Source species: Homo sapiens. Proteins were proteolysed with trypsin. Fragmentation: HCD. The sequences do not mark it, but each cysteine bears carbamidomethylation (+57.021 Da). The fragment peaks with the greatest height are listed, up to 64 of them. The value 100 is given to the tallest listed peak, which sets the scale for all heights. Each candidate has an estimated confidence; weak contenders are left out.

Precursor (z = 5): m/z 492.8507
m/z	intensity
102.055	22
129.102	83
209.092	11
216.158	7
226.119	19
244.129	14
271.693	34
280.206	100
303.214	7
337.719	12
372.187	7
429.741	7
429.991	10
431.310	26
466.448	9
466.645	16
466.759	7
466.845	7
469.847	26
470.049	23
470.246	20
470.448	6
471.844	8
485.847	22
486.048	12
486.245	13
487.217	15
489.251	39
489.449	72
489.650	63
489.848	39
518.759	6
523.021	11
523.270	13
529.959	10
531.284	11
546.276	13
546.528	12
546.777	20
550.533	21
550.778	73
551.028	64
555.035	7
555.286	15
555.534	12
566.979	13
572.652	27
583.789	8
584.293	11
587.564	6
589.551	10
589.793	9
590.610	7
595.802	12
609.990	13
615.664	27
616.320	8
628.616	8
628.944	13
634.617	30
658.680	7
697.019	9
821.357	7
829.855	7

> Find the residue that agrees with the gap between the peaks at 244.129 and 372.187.
Measured gap 128.058 versus residue mass 128.059: a match to glutamine (Q).

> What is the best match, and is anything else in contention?
DKQDEEQRLKEEEEDKKRK
Estimated confidence: confident
Also possible: n/a

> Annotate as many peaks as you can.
{"immonium E": 102.06, "y1-H2O": 129.10, "y3++": 216.16, "b2-H2O": 226.12, "b2": 244.13, "y4-NH3++": 271.69, "y4++": 280.21, "y2": 303.21, "y5++": 337.72, "b3": 372.19, "y3": 431.31, "y7++": 466.76, "y18^5": 469.85, "y18^5 isotope": 470.05, "y18^5 2nd isotope": 470.25, "y18^5 3rd isotope": 470.45, "b4": 487.22, "precursor-H2O^5": 489.25, "precursor-NH3^5": 489.45, "precursor-NH3^5 isotope": 489.65, "precursor-NH3^5 2nd isotope": 489.85, "y8++": 531.28, "y13+++": 572.65, "y9++": 595.80, "y14+++": 615.66, "b15+++": 634.62, "y15+++": 658.68, "y16+++": 697.02}